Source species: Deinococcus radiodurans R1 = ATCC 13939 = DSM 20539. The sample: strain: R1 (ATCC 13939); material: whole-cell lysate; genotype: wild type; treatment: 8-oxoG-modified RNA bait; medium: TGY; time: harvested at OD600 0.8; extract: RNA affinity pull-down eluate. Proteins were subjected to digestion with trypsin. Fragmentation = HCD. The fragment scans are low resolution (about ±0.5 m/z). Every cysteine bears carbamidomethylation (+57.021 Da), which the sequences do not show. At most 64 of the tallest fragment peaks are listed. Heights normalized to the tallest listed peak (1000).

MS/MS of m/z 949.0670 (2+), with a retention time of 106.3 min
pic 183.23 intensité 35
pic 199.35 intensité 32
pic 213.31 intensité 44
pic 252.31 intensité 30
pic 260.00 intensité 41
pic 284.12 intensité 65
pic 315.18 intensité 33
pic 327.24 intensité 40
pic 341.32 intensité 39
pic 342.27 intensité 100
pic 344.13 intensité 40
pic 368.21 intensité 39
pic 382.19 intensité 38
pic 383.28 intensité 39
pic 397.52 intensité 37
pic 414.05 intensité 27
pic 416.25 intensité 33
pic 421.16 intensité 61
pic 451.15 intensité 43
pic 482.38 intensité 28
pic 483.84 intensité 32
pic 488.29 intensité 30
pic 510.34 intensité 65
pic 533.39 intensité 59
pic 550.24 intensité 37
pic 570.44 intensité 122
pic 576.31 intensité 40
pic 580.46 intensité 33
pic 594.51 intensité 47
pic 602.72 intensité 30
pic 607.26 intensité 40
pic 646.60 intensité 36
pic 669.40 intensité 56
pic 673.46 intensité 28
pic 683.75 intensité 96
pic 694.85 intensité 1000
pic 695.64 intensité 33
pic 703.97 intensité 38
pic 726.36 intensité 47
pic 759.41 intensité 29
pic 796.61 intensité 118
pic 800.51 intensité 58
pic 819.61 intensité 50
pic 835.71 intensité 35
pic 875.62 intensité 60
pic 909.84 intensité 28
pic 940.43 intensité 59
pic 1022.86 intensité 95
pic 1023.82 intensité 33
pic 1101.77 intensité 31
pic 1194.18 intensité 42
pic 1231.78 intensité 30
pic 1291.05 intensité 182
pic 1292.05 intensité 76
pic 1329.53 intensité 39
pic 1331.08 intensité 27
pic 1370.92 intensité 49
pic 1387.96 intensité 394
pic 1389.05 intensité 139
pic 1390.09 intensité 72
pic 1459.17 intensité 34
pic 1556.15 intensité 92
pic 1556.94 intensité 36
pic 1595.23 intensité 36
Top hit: LLDPAPPGNLLLLPQVAR - firm, 99%
Elemental formula: C88H149N23O23; Theoretical neutral mass: 1896.1197 Da; Source protein: Transcription-repair-coupling factor (mfd, Q9RU62); Organism: Deinococcus radiodurans; Precursor neutral mass: 1896.119 Da; Order not fixed by the main ion series: L1-D3, P7-N9, P14-R18
Interpreted peaks: a2 at 199.35, y3-H2O at 327.24, b3 at 342.27, a5 at 482.38, b5 at 510.34, y5 at 570.44, y6 at 683.75, y13++ at 694.85, y7 at 796.61, b9 at 875.62, y8 at 909.84, y9 at 1022.86, y9 isotope at 1023.82, b11 at 1101.77, y12 at 1291.05, y12 isotope at 1292.05, y13-NH3 at 1370.92, y13 at 1387.96, y13 isotope at 1389.05, y14 at 1459.17, y15 at 1556.15